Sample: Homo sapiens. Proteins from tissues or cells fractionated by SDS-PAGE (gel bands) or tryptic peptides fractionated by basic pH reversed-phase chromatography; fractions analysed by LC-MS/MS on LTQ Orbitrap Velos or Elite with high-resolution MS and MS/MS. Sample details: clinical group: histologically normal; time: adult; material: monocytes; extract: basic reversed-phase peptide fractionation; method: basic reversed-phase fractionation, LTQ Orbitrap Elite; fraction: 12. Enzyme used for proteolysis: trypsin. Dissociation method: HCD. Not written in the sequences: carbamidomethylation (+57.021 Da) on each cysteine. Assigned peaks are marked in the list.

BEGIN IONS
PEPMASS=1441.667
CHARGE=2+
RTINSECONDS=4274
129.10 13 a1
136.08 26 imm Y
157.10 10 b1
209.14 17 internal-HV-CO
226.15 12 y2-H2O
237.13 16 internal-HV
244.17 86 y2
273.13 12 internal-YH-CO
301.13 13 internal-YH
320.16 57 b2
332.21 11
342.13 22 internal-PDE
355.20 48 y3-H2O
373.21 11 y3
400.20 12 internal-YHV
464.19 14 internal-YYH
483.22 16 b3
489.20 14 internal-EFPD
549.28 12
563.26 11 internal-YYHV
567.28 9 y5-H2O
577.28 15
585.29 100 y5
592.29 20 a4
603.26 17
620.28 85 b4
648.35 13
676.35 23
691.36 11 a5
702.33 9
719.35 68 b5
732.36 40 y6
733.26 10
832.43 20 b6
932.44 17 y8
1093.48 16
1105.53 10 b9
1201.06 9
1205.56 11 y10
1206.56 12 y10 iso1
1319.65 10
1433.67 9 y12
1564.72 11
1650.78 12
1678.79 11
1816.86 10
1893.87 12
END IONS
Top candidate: [Carbamyl]-LYYHVLGTDQSEDILCAEFPDEPK, near certain, 99%
Modified residues: carbamylation on the N-terminus | Chemical formula: C128H188N30O44S | Theoretical neutral mass: 2881.3116 Da | Protein match: Prolyl endopeptidase (PREP, P48147) | Observed mass: 2881.319 Da | Order not fixed by the main ion series: G7-D9, Q10-E12, D13-I14, L15-C16, A17-E18, P20-D21, P23-K24